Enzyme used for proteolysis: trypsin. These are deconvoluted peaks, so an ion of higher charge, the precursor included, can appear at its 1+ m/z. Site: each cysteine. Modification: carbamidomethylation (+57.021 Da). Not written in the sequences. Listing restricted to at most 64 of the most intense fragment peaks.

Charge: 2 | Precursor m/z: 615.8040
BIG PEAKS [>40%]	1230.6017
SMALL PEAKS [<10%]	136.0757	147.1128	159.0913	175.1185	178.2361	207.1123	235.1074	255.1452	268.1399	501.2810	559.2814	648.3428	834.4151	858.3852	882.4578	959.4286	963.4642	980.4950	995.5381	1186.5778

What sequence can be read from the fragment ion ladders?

A neutral mass of 1229.593 Da follows from the precursor at m/z 615.8040 with charge 2+.

y ladder, read from the C-terminal end, beginning with water plus a proton (19.018):
y1 175.1185: +156.1007 = R
y 501.2810: +326.1625 = residues left unassigned
y 648.3428: +147.0618 = F
y 834.4151: +186.0723 = W
y 963.4642: +129.0491 = E
Difference between MH+ and the last y ion: 267.14 = residues left unassigned

b series, N-terminal end first, starting from the mass of a proton (1.007):
b 268.1399: +267.1326 = residues left unassigned
b 858.3852: +590.2453 = residues left unassigned
b 959.4286: +101.0434 = T
Difference between MH+ less water and the last b ion: 253.16 = tentatively P + R, order unknown

b 858.3852 plus y 501.2810 differs from the neutral mass plus two protons by 128.06 = Q
b 959.4286 plus y 175.1185 differs from the neutral mass plus two protons by 97.06 = P

Result: <267.1326>EWFQTPR, incomplete where a mass is shown.

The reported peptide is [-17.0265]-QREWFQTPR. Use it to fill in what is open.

267.1326 = [-17.0265]-QR (calculated 267.133)
Total: 1229.594 Da calculated, 1229.593 Da from the precursor.

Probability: 99%
Matched peaks: 175.1185 y1 +R, 501.2810 y4 +QTP, 648.3428 y5 +F, 834.4151 y6 +W, 963.4642 y7 +E, 268.1399 b2 +[-17.0265]-QR, 858.3852 b6, 959.4286 b7 +T, 255.1452 y2-NH3, 1230.6017 parent, 159.0913 Imm-W